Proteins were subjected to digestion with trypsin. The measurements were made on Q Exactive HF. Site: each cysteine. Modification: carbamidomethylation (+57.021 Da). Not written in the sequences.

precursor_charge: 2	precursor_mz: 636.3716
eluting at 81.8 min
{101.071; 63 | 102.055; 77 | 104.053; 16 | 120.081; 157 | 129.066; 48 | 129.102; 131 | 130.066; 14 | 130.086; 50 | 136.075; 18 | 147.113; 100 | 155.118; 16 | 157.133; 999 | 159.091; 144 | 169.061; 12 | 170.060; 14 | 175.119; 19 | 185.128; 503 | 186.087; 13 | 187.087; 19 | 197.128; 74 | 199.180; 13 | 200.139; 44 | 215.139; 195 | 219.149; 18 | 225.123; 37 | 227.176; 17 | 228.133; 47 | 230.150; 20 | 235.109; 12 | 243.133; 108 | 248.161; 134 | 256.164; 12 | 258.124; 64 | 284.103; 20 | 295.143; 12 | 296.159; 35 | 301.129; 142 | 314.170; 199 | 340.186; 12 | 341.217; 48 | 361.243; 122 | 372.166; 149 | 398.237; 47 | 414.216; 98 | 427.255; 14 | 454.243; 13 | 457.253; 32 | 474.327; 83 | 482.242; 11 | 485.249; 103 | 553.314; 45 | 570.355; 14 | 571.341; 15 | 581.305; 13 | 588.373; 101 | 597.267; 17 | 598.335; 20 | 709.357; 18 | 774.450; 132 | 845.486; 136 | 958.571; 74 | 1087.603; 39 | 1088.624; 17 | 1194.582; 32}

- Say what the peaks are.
  - 147.113: y(1)
- 248.161: y(2)
- 361.243: y(3)
- 474.327: y(4)
- 588.373: y(5)
- 774.450: y(6)
- 845.486: y(7)
- 958.571: y(8)
- 1087.603: y(9)
- 185.128: b(2)
- 314.170: b(3)
- 427.255: b(4)
- 129.102: y(1)-H2O
- 130.086: y(1)-NH3
- 230.150: y(2)-H2O
- 570.355: y(5)-H2O
- 571.341: y(5)-NH3
- 296.159: b(3)-H2O
- 157.133: a(2)
- 197.128: LT-H2O internal
- 199.180: LL-CO internal
- 200.139: NL-CO internal
- 215.139: LT internal
- 225.123: IE-H2O internal
- 227.176: LL internal
- 228.133: NL internal
- 243.133: IE internal
- 258.124: AW internal
- 301.129: WN internal
- 341.217: NLL internal
- 372.166: AWN internal
- 414.216: WNL internal
- 485.249: LAWN internal
- 102.055: Imm-E
- 159.091: Imm-W

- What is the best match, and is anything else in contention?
  #1 AIELAWNLLTK | 0.99

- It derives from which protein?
  Alanine--tRNA ligase (alaS, A0A1I7N360, Hyphomicrobium facile), residues 153 to 163; the same sequence is also encoded elsewhere (other genes: 1).

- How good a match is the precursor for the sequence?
  m/z calculated: 636.3715. Resulting error: +0.1 ppm.

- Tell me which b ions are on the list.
  b2, b3 and b4.

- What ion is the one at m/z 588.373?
  The signal at m/z 588.373 is annotated y(5): the last 5 residues (NLLTK), charge 1+.